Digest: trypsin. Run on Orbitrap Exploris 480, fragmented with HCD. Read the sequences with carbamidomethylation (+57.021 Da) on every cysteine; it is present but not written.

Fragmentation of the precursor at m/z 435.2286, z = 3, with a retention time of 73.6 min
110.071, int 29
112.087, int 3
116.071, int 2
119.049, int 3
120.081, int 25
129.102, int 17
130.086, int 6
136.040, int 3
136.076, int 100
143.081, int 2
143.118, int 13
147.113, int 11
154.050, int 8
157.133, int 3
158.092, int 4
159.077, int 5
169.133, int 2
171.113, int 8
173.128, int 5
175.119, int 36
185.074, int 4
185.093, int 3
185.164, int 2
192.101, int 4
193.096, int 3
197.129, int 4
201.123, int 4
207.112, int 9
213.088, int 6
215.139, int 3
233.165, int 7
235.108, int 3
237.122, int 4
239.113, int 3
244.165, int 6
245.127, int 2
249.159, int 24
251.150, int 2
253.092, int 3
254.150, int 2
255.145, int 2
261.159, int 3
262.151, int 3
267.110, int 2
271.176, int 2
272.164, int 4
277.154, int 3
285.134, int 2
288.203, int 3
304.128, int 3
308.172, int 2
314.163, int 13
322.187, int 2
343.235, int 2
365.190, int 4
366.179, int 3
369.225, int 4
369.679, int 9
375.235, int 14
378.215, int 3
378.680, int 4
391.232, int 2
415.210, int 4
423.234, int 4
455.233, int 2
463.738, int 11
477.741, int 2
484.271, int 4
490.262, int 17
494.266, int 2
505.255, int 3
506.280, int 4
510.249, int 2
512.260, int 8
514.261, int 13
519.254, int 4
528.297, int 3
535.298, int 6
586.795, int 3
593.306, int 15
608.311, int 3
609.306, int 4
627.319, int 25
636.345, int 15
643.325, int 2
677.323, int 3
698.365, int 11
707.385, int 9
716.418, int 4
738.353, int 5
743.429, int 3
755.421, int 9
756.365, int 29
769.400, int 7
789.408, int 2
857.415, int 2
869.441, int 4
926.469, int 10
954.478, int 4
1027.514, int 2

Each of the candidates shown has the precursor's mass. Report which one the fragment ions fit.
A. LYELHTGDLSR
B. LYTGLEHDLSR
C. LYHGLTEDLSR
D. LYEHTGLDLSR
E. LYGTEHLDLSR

B (LYTGLEHDLSR).

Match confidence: 0.90
Marked peaks: {"110.071": "imm. H", "112.087": "imm. R-NH3", "136.076": "imm. Y", "143.118": "internal GL-CO", "158.092": "y1-NH3", "159.077": "internal TG", "171.113": "internal GL", "175.119": "y1", "237.122": "y4-NH3²⁺", "239.113": "internal EH-CO", "245.127": "y2-NH3", "249.159": "a2", "253.092": "internal HD", "262.151": "y2", "267.110": "internal EH", "277.154": "b2", "314.163": "y5²⁺", "366.179": "internal HDL", "369.679": "y6-H2O²⁺", "375.235": "y3", "378.680": "y6²⁺", "463.738": "y8²⁺", "490.262": "y4", "505.255": "y9-H2O²⁺", "514.261": "y9²⁺", "609.306": "y5-H2O", "627.319": "y5", "738.353": "y6-H2O", "756.365": "y6", "869.441": "y7", "926.469": "y8", "1027.514": "y9"}
Probable second peptide in the scan: ISM(+15.99)PDVDLHMK/3 at m/z 434.55, with y1 147.113, b2 201.123, y3 415.210, y4 528.297, y5 643.325, y7 857.415